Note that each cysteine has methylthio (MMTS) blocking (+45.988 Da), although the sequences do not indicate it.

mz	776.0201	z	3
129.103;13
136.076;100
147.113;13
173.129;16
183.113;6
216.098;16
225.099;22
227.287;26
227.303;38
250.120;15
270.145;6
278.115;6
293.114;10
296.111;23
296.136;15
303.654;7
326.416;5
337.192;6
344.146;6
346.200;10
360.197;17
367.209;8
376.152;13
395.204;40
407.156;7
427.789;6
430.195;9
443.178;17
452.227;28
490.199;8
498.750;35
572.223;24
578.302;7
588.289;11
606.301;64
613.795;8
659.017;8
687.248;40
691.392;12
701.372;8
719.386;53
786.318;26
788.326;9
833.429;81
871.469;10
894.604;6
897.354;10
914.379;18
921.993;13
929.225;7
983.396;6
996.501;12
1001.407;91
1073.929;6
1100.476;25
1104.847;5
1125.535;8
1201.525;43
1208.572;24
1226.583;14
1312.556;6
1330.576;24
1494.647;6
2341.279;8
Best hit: HSAVGPGINYETVSQVDEFCK, secure
PTMs: only the fixed ones
Chemical formula: C100H152N26O34S2
Monoisotopic mass: 2325.0406 Da
Explained intensity: 82%
Precursor neutral mass: 2325.038 Da
Assigned peaks: 129.103 is y1-H2O | 136.076 is immonium Y | 147.113 is y1 | 216.098 is int. SQ | 225.099 is b2 | 250.120 is int. NY-CO | 278.115 is int. NY | 293.114 is int. YE | 296.111 is y2 | 296.136 is b3 | 303.654 is b7 2+ | 344.146 is int. VDE | 360.197 is b8 2+ | 367.209 is a4 | 395.204 is b4 | 407.156 is int. NYE | 430.195 is int. SQVD | 443.178 is y3 | 452.227 is b5 | 498.750 is b10 2+ | 572.223 is y4 | 578.302 is a7 | 588.289 is b7-H2O | 606.301 is b7 | 613.795 is b12 2+ | 687.248 is y5 | 691.392 is a8 | 701.372 is b8-H2O | 719.386 is b8 | 786.318 is y6 | 833.429 is b9 | 897.354 is y7-NH3 | 914.379 is y7 | 983.396 is y8-H2O | 996.501 is b10 | 1001.407 is y8 | 1100.476 is y9 | 1125.535 is b11 | 1201.525 is y10 | 1208.572 is b12-H2O | 1226.583 is b12 | 1312.556 is y11-H2O | 1330.576 is y11

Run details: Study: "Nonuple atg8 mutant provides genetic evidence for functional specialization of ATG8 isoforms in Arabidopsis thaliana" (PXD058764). Organism of origin: Arabidopsis thaliana. Enzyme used for proteolysis: trypsin. MS/MS on Orbitrap Exploris 480, fragmentation by HCD.